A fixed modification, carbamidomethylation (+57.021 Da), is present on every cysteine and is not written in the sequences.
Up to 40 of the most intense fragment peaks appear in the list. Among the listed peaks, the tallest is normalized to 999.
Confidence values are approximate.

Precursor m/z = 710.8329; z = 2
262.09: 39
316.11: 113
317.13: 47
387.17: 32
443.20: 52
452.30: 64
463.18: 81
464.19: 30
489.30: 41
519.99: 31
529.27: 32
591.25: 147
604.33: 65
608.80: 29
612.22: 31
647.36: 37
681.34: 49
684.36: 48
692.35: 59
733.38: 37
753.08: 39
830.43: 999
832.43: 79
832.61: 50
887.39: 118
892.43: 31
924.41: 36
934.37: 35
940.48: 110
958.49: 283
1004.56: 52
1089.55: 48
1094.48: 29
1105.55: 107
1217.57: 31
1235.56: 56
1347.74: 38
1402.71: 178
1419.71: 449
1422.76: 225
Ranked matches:
1. GEEFQPEDTLQK 0.99
Formula: C61H93N15O24; Calculated monoisotopic mass: 1419.6518 Da; Explained intensity: 50%; From protein: Calcium uniporter protein (AM587_10017216, W2NSL7); Protein positions: 104-115; Order not fixed by the main ion series: G1-E3, T9-K12
Assignments: 316.11 [b3] | 463.18 [b4] | 489.30 [y4] | 591.25 [b5] | 604.33 [y5] | 608.80 [y10-18^2] | 733.38 [y6] | 830.43 [y7] | 940.48 [y8-18] | 958.49 [y8] | 1105.55 [y9] | 1217.57 [y10-17]

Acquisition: This one is from Phytophthora nicotianae. Recorded for this sample: material: zoospore flagella membrane fraction; time: zoospore stage; medium: V8 liquid medium, then 2% water agar for 7 days, zoospores released in water; extract: membrane-enriched (Mem-PER), SDS-PAGE gel band in-gel tryptic digest. Protein digestion was performed with trypsin. The instrument was timsTOF Pro.